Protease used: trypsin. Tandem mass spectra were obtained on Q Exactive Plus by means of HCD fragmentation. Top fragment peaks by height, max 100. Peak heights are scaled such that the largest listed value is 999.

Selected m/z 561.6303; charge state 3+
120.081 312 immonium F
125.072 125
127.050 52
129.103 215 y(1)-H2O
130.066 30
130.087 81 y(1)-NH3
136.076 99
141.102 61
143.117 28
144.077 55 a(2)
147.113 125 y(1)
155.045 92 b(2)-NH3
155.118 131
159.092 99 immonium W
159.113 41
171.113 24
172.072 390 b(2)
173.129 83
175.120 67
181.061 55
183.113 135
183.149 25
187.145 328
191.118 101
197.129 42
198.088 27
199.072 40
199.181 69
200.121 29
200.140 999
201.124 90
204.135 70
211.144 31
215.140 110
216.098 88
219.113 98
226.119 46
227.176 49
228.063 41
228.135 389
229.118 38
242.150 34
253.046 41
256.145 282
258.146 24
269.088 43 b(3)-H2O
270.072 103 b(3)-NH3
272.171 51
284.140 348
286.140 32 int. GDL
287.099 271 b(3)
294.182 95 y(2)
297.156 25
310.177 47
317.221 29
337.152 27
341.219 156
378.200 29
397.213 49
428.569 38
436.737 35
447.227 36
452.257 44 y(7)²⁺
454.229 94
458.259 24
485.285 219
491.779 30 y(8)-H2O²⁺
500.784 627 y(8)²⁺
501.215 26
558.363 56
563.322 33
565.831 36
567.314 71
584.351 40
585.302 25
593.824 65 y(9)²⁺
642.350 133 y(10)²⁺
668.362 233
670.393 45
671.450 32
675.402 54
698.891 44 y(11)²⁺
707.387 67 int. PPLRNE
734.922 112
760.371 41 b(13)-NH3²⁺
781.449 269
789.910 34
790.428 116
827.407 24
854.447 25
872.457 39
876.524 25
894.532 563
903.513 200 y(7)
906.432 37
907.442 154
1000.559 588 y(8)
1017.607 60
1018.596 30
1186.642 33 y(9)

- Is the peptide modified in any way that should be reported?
  No.

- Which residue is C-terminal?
  Lysine, written K.

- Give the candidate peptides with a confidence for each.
  NGDLPWPPLRNEFK (0.99)

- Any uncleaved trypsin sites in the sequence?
  The sequence shows 1: after R10.

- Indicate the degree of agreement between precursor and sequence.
  By calculation the m/z is 561.6265, which means an error of +6.8 ppm.